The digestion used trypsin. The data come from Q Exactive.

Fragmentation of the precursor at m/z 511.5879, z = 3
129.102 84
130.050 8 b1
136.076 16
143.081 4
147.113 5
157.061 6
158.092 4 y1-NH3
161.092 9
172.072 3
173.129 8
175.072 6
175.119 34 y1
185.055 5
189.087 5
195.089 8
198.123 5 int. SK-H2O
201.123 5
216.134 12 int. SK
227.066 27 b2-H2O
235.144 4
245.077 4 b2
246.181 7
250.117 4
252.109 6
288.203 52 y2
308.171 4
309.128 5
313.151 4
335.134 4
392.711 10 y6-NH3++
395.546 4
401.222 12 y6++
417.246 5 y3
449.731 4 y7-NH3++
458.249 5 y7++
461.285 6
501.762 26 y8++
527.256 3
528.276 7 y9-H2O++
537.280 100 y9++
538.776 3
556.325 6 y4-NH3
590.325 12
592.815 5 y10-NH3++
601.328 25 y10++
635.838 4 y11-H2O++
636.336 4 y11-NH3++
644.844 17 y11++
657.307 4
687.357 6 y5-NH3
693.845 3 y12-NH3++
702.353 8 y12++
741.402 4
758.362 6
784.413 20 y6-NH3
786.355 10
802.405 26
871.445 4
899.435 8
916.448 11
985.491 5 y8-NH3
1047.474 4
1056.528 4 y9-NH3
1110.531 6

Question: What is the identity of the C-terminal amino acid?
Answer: Arginine, i.e. R.

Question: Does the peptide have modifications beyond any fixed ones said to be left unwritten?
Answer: Yes, it carries acetylation on the N-terminus.

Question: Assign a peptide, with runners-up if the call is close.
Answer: [+42.0106]-SDSKASNPMRELR
Confidence: very high, 99%